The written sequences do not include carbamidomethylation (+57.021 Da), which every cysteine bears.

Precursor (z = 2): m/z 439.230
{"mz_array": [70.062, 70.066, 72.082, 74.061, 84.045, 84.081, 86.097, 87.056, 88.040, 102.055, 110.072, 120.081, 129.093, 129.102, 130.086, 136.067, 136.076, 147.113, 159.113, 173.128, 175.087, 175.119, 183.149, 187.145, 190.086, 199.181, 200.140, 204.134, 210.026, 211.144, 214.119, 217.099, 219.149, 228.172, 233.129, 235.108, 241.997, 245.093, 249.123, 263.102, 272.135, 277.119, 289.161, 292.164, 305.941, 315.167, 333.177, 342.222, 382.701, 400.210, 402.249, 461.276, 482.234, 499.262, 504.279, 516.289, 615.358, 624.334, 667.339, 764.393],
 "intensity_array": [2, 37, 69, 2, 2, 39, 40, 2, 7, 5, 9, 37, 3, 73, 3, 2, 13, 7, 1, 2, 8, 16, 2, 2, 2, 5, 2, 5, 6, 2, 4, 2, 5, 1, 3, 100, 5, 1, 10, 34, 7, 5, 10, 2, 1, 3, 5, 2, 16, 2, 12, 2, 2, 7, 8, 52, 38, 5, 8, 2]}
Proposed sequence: DFVNINR
Posterior probability: 99%
Modifications: none
Molecular formula: C38H60N12O12
Explained intensity: 58%
Cleavages seen: 5 of 6
Protein: GEO09033p1 (BcDNA:LP01642, Q9VYV6)
Observed mass: 876.445 Da
Order not shown by the fragments: D1-F2
Fragment ions: 235.108 (a2) | 72.082 (immonium V) | 516.289 (y4) | 86.097 (immonium L/I) | 615.358 (y5) | 120.081 (immonium F) | 263.102 (b2) | 175.119 (y1) | 402.249 (y3) | 289.161 (y2) | 88.040 (a1) | 499.262 (y4-NH3) | 272.135 (y2-NH3) | 214.119 (int. VN) | 87.056 (immonium N) | 245.093 (b2-H2O)

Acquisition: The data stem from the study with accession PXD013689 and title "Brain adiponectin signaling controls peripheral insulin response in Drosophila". The sample under study is from Drosophila melanogaster. Anti-Myc µMACS immunoprecipitation from whole larval lysate, SDS elution, trypsin digestion, nanoLC-MS/MS on EASY-nLC 1000 with Q Exactive Plus; Mascot/Proline identification, spectral-count quantification with an edgeR negative-binomial test. Recorded for this sample: material: whole larvae lysate; extract: anti-Myc immunoprecipitation. The proteins were cleaved with trypsin.